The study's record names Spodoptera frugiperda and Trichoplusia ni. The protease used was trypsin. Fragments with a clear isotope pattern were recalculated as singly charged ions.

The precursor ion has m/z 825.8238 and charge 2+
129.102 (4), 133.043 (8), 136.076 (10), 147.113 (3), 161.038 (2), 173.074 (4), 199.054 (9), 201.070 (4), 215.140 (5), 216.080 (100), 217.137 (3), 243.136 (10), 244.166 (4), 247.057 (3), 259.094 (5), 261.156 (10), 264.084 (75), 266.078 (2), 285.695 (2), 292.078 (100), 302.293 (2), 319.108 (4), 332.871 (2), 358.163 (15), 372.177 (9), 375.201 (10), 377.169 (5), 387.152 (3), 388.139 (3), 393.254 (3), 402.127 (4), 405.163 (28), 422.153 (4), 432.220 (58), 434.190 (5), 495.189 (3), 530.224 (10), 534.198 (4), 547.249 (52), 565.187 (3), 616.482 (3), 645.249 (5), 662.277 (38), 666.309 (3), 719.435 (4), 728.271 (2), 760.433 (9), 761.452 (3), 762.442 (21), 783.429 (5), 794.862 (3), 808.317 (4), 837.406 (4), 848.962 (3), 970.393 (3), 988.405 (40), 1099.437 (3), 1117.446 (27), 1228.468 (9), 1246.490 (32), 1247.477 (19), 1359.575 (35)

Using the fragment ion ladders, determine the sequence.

With m/z 825.8238 and charge 2+, the precursor has a neutral mass of 1649.633 Da.

Series: y; read from: C-terminus; start: water plus a proton (19.018):
y1 147.113: +128.095 = K
y2 261.156: +114.043 = N
y3 375.201: +114.045 = N
y4 432.220: +57.019 = G
y5 547.249: +115.029 = possibly D
y6 662.277: +115.028 = D
y8 988.405: +326.128 = possibly Y + Y
y9 1117.446: +129.041 = E
y10 1246.490: +129.044 = E
y11 1359.575: +113.085 = L/I
MH+ - last y ion: 291.07 = a gap that may be C(+57.02) + M (this step gives no order)

b series, N-terminal residue first, counted from a proton (1.007):
b2 292.078: +291.071 = a gap that may be C(+57.02) + M (this step gives no order)
b3 405.163: +113.085 = L/I

These singly charged ions give only part of the sequence: {291.071}LEE{326.128}D{115.029}GNNK. Each L may be isoleucine.

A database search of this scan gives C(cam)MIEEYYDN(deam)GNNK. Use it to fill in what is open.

C(cam)M weighs 291.071, for the gap of 291.071.
YY weighs 326.127, for the gap of 326.128.
N(deam) weighs 115.027, for the gap of 115.029.
The peptide's calculated mass is 1649.634 Da.

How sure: very strong, 99%
Fragment assignments:
  129.102 y1-18
  133.043 a1
  136.076 immonium Y
  147.113 y1
  215.140 internal IE-28
  243.136 internal IE
  259.094 internal EE
  261.156 y2
  264.084 a2
  292.078 b2
  372.177 internal IEE
  375.201 y3
  377.169 a3
  387.152 b3-18
  402.127 internal DN(deam)GN
  405.163 b3
  422.153 internal EEY
  432.220 y4
  530.224 y5-17
  547.249 y5
  662.277 y6
  808.317 y7-17
  970.393 y8-18
  988.405 y8
  1099.437 y9-18
  1117.446 y9
  1228.468 y10-18
  1246.490 y10
  1359.575 y11